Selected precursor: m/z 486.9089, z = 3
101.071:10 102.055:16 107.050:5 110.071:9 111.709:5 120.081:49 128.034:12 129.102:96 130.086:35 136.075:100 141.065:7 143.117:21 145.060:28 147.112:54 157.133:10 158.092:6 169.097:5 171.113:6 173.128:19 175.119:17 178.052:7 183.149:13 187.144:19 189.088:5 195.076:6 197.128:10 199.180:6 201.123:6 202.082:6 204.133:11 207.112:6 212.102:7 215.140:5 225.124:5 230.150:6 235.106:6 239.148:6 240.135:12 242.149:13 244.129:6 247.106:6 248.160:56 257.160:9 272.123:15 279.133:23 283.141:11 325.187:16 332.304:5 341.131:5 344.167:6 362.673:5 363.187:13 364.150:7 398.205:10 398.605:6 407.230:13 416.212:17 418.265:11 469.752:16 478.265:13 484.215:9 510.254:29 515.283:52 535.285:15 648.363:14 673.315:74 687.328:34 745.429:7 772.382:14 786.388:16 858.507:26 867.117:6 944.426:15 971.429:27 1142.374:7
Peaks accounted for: {"y1": 147.112, "y2": 248.160, "y3": 363.187, "y4": 510.254, "y5": 673.315, "y6": 772.382, "y7": 944.426, "b4": 416.212, "b5": 515.283, "b6": 687.328, "b6 2+": 344.167, "y1-H2O": 129.102, "y1-NH3": 130.086, "y2-H2O": 230.150, "b2-NH3": 169.097, "b4-H2O": 398.205, "int(TV-CO)": 173.128, "int(TV)": 201.123, "int(VD(cam)-CO)": 244.129, "int(VD(cam))": 272.123, "int(FDT)": 364.150, "E immonium": 102.055, "F immonium": 120.081, "Y immonium": 136.075}
Peptide call: KGETVD(cam)VYFDTK
Assignment confidence: fairly high, 90%
Mods: carbamidomethylation on D6
Calculated monoisotopic mass: 1457.7038 Da
Matched intensity: 57%
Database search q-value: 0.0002
Precursor neutral mass: 1457.705 Da
Residues whose order the peaks leave open: K1-T4

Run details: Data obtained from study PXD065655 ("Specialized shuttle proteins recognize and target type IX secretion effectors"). The specimen is from Flavobacterium johnsoniae. Experimental condition: strain: CJ1827 (streptomycin-resistant derivative of ATCC 17061); material: cell lysate; medium: Casitone Yeast Extract (CYE); extract: anti-GFP co-immunoprecipitation after DSSO cross-linking. The peptides result from digestion with trypsin. The data come from Q Exactive Plus. Processing: isotope clusters collapsed and converted to charge 1; other peaks left as measured.